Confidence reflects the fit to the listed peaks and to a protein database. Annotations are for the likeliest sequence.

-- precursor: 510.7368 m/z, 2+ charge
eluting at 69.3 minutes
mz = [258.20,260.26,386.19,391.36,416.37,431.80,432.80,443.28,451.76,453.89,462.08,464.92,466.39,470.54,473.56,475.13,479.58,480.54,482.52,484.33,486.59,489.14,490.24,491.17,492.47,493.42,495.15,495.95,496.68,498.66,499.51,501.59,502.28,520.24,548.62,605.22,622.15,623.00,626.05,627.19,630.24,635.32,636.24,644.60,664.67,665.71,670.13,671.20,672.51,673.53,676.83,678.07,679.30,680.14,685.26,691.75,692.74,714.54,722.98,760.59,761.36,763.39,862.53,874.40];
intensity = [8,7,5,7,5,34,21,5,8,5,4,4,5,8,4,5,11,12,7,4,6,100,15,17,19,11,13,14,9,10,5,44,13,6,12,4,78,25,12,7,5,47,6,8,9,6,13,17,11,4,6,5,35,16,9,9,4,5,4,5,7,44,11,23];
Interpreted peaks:
260.26	y2 +LK
391.36	y3 +M
520.24	y4 +E
635.32	y5 +D
763.39	y6 +Q
862.53	y7 +V
431.80	y7^2
258.20	b2 +[+43.0058]-DV
386.19	b3 +Q
630.24	b5 +DE
761.36	b6 +M
874.40	b7 +L
501.59	precursor-H2O^2
636.24	y5 iso1
Top candidate: [+43.0058]-DVQDEMLK (prob. 90%)
PTMs: carbamylation on the N-terminus
Elemental formula: C41H69N11O17S
Monoisotopic mass: 1019.4594 Da
Cleavages seen: 7 of 7
From protein: 3-oxoacyl-[acyl-carrier-protein] reductase FabG (fabG, P51831)
Species: Bacillus subtilis
Observed mass: 1019.459 Da
Residues whose order the peaks leave open: none

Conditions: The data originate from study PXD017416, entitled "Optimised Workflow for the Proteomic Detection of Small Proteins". Sampled organism(s): Bacillus subtilis subsp. subtilis str. 168. The sample: strain: 168 trp+; material: cells; extract: Lys-C digest; method: LTQ Orbitrap Elite, CID. These are CID spectra. Fragment masses are of low resolution, good to about 0.5 m/z.